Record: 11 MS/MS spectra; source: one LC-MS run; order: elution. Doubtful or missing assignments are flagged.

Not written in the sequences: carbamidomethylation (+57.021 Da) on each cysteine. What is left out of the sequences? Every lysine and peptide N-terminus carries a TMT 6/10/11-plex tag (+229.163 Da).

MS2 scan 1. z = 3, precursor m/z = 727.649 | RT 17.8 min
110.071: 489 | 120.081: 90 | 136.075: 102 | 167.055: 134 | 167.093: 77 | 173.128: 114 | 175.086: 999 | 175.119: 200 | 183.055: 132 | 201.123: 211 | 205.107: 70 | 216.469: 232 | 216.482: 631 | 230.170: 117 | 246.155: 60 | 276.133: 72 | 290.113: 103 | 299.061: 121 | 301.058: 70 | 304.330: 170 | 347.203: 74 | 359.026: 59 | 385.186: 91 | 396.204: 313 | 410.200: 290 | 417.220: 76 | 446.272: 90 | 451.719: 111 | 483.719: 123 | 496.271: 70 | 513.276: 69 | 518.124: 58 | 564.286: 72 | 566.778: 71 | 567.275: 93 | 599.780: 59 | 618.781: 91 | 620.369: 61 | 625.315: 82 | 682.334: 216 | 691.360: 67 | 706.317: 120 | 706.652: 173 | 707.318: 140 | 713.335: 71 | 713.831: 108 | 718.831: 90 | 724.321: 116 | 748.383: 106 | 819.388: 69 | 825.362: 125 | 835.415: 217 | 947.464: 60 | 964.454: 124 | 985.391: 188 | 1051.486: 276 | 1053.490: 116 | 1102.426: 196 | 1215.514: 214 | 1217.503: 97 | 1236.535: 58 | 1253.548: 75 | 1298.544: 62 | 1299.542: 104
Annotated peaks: 175.119: y1; 417.220: y4; 564.286: y5; 724.321: y6; 825.362: y7; 985.391: y8; 496.271: b2; 625.315: b3; 682.334: b4; 819.388: b5; 410.200: b5++; 483.719: b6++; 110.071: H immonium; 120.081: F immonium; 230.170: cleaved tag
Best match: HEEGHM[Oxidation]LN[Deamidated]CTCFGQGR as its M+2 isotope
P(correct): 0.85
Could also be: other 0.15

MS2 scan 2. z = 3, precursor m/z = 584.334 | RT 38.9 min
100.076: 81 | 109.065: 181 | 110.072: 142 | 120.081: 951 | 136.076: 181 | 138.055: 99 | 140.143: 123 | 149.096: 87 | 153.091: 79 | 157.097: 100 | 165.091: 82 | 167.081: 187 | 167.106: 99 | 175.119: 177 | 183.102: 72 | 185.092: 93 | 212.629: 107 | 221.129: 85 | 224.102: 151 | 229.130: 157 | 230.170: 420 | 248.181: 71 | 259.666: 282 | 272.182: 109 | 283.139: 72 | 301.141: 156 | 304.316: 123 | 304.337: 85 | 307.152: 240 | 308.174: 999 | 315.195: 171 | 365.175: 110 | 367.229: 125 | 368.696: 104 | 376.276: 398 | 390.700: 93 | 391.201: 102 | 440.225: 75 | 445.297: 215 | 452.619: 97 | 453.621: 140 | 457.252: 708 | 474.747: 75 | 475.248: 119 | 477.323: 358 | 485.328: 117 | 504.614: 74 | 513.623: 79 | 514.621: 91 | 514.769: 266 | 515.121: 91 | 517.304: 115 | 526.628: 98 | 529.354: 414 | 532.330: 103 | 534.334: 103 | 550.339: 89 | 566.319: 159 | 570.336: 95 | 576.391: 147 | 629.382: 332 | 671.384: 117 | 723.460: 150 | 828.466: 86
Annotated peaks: 376.276: y1; 477.323: y2; 576.391: y3; 723.460: y4; 308.174: b3++; 457.252: b6++; 514.769: b7++; 120.081: F immonium; 230.170: cleaved tag
Best match: NRN[Deamidated]NALDFVTK
P(correct): 0.65
Could also be: N[Deamidated]RNNALDFVTK 0.30
The site of the modification is ambiguous.

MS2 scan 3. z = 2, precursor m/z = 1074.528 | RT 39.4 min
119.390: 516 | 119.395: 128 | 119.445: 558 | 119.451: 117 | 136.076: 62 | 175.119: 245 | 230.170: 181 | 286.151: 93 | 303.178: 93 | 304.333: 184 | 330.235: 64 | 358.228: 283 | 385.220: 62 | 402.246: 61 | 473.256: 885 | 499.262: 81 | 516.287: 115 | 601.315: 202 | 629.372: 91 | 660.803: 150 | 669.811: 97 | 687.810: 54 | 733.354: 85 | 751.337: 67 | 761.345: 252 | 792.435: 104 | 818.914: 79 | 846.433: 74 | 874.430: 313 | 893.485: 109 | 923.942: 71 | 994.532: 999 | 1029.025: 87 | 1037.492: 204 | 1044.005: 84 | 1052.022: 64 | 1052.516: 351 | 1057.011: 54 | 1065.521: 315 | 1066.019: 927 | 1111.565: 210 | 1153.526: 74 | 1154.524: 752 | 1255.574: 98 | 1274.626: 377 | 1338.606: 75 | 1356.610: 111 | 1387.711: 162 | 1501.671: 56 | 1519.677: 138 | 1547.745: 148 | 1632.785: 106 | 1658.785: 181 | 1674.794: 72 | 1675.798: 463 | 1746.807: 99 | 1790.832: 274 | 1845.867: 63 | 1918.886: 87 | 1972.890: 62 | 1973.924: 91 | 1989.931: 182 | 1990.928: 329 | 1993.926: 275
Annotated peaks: 175.119: y1; 303.178: y2; 402.246: y3; 516.287: y4; 629.372: y5; 792.435: y6; 893.485: y7; 994.532: y8; 358.228: b1; 473.256: b2; 601.315: b3; 761.345: b4; 874.430: b5; 1037.492: b6; 286.151: y2-NH3; 385.220: y3-NH3; 499.262: y4-NH3; 330.235: a1; 733.354: a4; 846.433: a5; 136.076: Y immonium; 230.170: cleaved tag
Best match: QDQCIYN[Deamidated]TTYLNVQR as its M+2 isotope
P(correct): 0.90

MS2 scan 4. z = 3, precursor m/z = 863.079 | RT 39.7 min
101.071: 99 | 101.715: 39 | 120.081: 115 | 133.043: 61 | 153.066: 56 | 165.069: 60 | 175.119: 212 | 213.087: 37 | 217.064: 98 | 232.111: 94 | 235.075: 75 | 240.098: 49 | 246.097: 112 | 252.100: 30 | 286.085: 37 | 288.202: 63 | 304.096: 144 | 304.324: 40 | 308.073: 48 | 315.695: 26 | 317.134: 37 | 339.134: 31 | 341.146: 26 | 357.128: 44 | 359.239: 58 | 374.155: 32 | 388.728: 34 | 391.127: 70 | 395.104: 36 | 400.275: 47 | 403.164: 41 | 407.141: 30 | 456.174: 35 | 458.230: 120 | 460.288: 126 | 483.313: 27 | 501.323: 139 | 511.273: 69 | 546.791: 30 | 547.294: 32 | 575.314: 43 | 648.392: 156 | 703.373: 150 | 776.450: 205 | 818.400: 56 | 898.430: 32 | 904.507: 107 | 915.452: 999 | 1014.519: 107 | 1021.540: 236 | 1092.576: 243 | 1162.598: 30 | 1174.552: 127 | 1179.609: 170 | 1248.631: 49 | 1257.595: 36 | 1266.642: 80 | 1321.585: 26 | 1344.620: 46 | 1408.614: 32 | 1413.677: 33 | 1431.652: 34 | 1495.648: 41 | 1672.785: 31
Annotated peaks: 175.119: y1; 288.202: y2; 359.239: y3; 460.288: y4; 575.314: y5; 703.373: y6; 818.400: y7; 915.452: y8; 458.230: y8++; 1014.519: y9; 1174.552: y10; 1321.585: y11; 1408.614: y12; 1495.648: y13; 400.275: b2; 501.323: b3; 648.392: b4; 776.450: b5; 904.507: b6; 898.430: y8-NH3; 1257.595: y11-CH4SO; 1344.620: y12-CH4SO; 1431.652: y13-CH4SO; 483.313: b3-H2O; 213.087: PD internal; 217.064: SM[Oxidation]-H2O internal; 235.075: SM[Oxidation] internal; 308.073: M[Oxidation]C internal; 341.146: PDQ internal; 395.104: SM[Oxidation]C internal; 407.141: M[Oxidation]CV internal; 456.174: PDQD internal; 101.071: Q immonium; 120.081: F immonium; 133.043: C(cam) immonium
Best match: GLTFQQN[Deamidated]ASSM[Oxidation]CVPDQDTAIR as its M+2 isotope
P(correct): 0.65
Could also be: GLTFQQNASSM[Oxidation]CVPDQDTAIR as its M+3 isotope 0.25
Deamidation and a 13C precursor both add about 1 Da.

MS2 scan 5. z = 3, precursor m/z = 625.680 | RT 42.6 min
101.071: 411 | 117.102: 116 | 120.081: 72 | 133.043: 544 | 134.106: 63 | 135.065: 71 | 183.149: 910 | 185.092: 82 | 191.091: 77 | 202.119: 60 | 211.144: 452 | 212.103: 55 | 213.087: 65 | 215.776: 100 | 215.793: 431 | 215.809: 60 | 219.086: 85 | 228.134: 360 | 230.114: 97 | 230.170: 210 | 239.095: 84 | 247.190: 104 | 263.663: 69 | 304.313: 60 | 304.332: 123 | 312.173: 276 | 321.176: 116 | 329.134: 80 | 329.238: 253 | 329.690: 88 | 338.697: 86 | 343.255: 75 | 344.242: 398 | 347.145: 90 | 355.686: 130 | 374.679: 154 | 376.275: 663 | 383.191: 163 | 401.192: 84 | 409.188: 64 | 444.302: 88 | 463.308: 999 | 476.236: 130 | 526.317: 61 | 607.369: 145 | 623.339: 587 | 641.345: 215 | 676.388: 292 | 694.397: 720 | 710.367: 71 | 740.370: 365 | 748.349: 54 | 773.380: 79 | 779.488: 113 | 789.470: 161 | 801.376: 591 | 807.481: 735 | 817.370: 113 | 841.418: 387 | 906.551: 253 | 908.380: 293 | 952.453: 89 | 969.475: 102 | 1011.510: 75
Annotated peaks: 376.275: y1; 463.308: y2; 623.339: y3; 312.173: y3++; 343.255: b1; 444.302: b2; 607.369: b3; 694.397: b4; 807.481: b5; 906.551: b6; 676.388: b4-H2O; 789.470: b5-H2O; 779.488: a5; 101.071: Q immonium; 133.043: C(cam) immonium; 230.170: cleaved tag
Best match: ITYSIVQTN[Deamidated]CSK as its M+2 isotope
P(correct): 0.70
Could also be: ITYSIVQTNCSK as its M+3 isotope 0.10; ITYSIVQ[Deamidated]TNCSK as its M+2 isotope 0.10
Deamidation and a 13C precursor both add about 1 Da.

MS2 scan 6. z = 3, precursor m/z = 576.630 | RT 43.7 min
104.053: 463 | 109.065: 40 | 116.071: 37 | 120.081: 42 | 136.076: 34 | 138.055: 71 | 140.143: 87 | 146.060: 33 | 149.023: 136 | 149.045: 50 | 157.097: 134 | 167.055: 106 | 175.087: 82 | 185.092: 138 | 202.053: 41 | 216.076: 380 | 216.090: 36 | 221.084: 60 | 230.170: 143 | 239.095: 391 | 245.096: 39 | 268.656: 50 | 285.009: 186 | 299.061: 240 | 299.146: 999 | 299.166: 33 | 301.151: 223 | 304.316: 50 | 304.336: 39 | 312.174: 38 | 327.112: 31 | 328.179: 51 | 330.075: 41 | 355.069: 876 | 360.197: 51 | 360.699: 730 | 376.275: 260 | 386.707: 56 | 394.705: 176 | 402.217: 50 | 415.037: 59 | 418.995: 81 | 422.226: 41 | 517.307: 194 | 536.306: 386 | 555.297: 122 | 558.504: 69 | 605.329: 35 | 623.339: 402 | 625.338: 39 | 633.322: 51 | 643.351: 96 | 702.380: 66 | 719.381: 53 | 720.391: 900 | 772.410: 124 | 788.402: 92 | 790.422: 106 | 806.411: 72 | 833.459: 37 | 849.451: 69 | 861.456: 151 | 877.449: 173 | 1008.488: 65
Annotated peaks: no assignments
Best match: not identified

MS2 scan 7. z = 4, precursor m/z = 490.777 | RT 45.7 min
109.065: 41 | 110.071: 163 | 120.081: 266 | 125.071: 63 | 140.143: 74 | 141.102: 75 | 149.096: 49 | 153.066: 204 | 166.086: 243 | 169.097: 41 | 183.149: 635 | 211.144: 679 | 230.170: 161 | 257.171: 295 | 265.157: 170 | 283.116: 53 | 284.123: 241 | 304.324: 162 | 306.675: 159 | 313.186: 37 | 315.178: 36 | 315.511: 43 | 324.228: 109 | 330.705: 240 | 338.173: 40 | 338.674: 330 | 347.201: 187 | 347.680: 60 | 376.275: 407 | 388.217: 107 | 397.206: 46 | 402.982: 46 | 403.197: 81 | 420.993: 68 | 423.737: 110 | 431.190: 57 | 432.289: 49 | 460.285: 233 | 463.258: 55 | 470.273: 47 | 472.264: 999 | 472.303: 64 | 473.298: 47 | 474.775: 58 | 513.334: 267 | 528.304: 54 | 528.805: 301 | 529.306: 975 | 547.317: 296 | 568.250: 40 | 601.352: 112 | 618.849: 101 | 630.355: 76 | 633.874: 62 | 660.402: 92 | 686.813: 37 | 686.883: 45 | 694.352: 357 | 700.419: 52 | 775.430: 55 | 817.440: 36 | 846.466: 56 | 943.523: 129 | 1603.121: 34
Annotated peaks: 376.275: y1; 513.334: y2; 257.171: y2++; 660.402: y3; 330.705: y3++; 775.430: y4; 388.217: y4++; 846.466: y5; 423.737: y5++; 943.523: y6; 472.264: y6++; 315.178: y6+++; 528.805: y7++; 633.874: y9++; 463.258: y6-H2O++; 284.123: PAD internal; 324.228: PLL internal; 397.206: LPAD internal; 431.190: PADF internal; 568.250: PADFH internal; 110.071: H immonium; 120.081: F immonium; 230.170: cleaved tag; 315.511: y6+++ isotope; 529.306: y7++ isotope
Best match: N[Deamidated]LSM[Oxidation]PLLPADFHK as its M+2 isotope
P(correct): 0.85
Could also be: other 0.15

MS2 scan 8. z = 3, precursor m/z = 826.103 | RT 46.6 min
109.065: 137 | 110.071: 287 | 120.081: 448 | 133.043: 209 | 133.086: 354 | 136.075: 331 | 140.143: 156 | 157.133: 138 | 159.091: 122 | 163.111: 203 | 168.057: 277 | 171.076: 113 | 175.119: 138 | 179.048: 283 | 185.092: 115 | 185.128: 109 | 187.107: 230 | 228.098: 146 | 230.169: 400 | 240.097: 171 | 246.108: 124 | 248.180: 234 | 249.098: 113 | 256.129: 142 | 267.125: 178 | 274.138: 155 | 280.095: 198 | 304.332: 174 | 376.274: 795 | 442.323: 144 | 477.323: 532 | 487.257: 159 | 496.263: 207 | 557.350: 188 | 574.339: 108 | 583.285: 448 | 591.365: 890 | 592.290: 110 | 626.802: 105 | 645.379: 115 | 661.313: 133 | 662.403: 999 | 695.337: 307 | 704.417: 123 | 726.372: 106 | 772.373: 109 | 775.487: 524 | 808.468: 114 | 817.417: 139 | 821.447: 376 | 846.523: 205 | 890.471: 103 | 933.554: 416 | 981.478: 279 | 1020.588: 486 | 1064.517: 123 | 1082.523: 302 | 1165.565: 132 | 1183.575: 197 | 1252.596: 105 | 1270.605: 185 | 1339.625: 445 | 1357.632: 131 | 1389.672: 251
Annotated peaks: 376.274: y1; 477.323: y2; 591.365: y3; 662.403: y4; 775.487: y5; 846.523: y6; 933.554: y7; 1020.588: y8; 442.323: b2; 557.350: b3; 704.417: b4; 574.339: y3-NH3; 645.379: y4-NH3; 1064.517: y18-H2O++; 228.098: SSA-H2O internal; 246.108: SSA internal; 256.129: SSV-H2O internal; 274.138: SSV internal; 120.081: F immonium; 133.043: C(cam) immonium; 230.169: cleaved tag
Best match: VIDFN[Deamidated]CTTSSVSSALANTK as its M+2 isotope
P(correct): 0.70
Could also be: VIDFNCTTSSVSSALANTK as its M+3 isotope 0.20
Deamidation and a 13C precursor both add about 1 Da.

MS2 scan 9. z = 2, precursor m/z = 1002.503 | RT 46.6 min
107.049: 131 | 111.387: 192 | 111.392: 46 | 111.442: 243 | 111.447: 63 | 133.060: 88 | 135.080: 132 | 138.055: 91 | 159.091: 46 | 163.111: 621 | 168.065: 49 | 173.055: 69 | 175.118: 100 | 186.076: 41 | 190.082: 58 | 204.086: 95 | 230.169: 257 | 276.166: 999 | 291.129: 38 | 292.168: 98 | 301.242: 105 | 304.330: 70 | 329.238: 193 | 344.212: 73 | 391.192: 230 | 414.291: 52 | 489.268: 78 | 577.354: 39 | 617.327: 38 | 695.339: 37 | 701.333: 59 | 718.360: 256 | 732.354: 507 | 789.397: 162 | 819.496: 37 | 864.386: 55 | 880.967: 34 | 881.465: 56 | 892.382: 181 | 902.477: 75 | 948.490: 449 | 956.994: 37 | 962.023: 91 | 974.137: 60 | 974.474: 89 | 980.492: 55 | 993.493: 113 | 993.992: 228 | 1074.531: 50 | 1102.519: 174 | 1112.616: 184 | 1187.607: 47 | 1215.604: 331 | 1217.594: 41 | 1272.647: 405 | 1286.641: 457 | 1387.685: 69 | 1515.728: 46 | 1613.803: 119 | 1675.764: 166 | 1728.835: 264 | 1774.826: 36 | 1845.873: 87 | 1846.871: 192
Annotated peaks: 175.118: y1; 276.166: y2; 391.192: y3; 329.238: b1; 489.268: b2; 617.327: b3; 732.354: b4; 892.382: b5; 1102.519: b7; 1215.604: b8; 1286.641: b9; 301.242: a1; 864.386: a5; 1074.531: a7; 1187.607: a8; 230.169: cleaved tag
Best match: VCQDCPLLAPLN[Deamidated]DTR as its M+2 isotope
P(correct): 0.90

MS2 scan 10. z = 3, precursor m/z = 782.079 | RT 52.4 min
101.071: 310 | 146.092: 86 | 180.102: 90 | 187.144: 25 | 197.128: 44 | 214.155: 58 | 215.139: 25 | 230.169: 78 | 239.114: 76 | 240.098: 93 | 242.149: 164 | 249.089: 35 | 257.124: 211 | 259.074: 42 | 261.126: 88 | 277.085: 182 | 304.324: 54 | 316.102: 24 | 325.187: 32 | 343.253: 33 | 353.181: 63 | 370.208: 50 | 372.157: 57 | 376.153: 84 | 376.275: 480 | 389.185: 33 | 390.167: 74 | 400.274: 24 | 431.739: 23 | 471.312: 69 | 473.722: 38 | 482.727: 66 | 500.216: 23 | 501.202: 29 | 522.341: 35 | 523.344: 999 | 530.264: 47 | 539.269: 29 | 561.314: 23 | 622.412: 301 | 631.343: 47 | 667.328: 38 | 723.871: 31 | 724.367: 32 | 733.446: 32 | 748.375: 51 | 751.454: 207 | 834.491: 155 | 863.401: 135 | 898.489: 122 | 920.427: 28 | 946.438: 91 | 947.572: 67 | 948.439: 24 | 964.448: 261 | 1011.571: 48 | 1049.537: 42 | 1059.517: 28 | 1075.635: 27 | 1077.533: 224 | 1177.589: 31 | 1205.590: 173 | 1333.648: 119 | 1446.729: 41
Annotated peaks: 376.275: y1; 523.344: y2; 622.412: y3; 751.454: y4; 898.489: y5; 1011.571: y6; 667.328: y15+++; 343.253: b1; 400.274: b2; 471.312: b3; 631.343: b4; 733.446: y4-H2O; 834.491: y5-CH4SO; 947.572: y6-CH4SO; 1075.635: y7-CH4SO; 561.314: y7-H2O++; 370.208: LQQ internal; 372.157: LM[Oxidation]E-H2O internal; 376.153: M[Oxidation]EV internal; 389.185: QLM[Oxidation] internal; 390.167: LM[Oxidation]E internal; 101.071: Q immonium; 230.169: cleaved tag
Best match: LGACN[Deamidated]DTLQQLM[Oxidation]EVFK as its M+2 isotope
P(correct): 0.45
Could also be: LGACNDTLQ[Deamidated]QLM[Oxidation]EVFK as its M+2 isotope 0.20; LGACNDTLQQ[Deamidated]LM[Oxidation]EVFK as its M+2 isotope 0.15; LGACNDTLQQLM[Oxidation]EVFK as its M+3 isotope 0.10
Deamidation and a 13C precursor both add about 1 Da.

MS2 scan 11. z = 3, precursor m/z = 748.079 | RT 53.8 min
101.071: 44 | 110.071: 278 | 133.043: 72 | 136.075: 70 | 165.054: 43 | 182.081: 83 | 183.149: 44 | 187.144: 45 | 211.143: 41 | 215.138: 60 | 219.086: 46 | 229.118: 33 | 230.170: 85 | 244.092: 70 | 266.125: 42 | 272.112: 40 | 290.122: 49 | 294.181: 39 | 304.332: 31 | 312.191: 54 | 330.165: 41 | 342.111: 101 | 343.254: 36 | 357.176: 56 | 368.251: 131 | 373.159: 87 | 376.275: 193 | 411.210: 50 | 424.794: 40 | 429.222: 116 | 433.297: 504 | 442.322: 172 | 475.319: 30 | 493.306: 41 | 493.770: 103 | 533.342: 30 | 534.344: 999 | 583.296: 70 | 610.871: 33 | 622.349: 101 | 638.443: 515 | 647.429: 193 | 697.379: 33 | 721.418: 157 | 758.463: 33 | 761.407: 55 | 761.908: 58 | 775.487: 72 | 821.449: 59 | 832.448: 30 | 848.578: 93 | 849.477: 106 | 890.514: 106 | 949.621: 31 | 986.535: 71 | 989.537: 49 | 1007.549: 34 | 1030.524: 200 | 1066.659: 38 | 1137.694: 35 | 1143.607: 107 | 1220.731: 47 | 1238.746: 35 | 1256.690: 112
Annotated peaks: 376.275: y1; 1030.524: b7; 1143.607: b8; 1256.690: b9; 697.379: b10++; 761.407: b11++; 101.071: Q immonium; 110.071: H immonium; 230.170: cleaved tag; 761.908: b11++ isotope
Best match: DLQSLEDILHQVEN[Deamidated]K as its M+2 isotope
P(correct): 0.30
Could also be: other 0.70

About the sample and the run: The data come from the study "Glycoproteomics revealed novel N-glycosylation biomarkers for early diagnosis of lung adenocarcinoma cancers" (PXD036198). This one is from Homo sapiens. The study asked whether plasma protein N-glycosylation sites can serve as biomarkers for early diagnosis of lung adenocarcinoma. Plasma from stage I lung adenocarcinoma patients and healthy controls was TMT-labelled, enriched for N-glycopeptides and analysed by LC-MS/MS. Only a few fraction runs of one multiplexed set are deposited here. Plasma digested with trypsin, TMT 10plex labelled, high-pH fractionated, HILIC N-glycopeptide enrichment, PNGase F deglycosylation, C18 desalting; nanoLC-MS/MS on Q Exactive HF-X, data-dependent HCD top 20. Protein digestion was performed with trypsin. Peptides were fragmented with HCD.